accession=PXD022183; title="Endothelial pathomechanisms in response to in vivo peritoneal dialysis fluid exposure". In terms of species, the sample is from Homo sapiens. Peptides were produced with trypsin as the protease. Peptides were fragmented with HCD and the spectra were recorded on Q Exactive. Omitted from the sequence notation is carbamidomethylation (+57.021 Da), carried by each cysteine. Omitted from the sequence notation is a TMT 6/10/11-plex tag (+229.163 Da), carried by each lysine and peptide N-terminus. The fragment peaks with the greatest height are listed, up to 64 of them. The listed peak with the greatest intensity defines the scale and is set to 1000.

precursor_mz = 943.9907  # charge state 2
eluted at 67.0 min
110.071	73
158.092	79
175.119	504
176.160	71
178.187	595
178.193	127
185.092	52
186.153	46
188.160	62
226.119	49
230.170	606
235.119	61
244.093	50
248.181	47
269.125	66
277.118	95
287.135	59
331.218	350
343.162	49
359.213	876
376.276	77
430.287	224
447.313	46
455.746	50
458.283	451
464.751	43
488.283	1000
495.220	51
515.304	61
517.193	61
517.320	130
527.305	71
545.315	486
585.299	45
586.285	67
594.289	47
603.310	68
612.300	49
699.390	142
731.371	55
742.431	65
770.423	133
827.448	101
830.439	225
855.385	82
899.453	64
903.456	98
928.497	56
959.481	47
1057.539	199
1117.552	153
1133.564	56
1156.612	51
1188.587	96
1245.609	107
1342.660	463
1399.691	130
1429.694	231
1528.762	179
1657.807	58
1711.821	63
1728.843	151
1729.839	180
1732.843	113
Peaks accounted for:
ion	m/z
y4	488.283
b1	359.213
whole tag	230.170
y1	175.119
b3	545.315
y13	1342.660
b2	458.283
a1	331.218
y14	1429.694
y7	830.439
a2	430.287
b9	1057.539
y15	1528.762
y10	1117.552
b5	699.390
b6	770.423
a3	517.320
b12	1399.691
y12	1245.609
b7	827.448
y11	1188.587
y1-17	158.092
b3-18	527.305
y5	603.310
y5-17	586.285
a6	742.431
y2-17	287.135
b8	928.497
y6	731.371
internal SP	185.092
b10	1156.612
internal QD	244.093
internal PGA	226.119
internal VQD	343.162
y8	959.481
y5-18	585.299
Top hit: EVSPGAGTEVQDALER, probability 99%
Elemental formula: C76[13C]4H132N21[15N]O30
Calculated monoisotopic mass: 1885.9584 Da
Precursor mass error: +4.5 ppm
Backbone bonds with an ion: 13 of 15
Species: Homo sapiens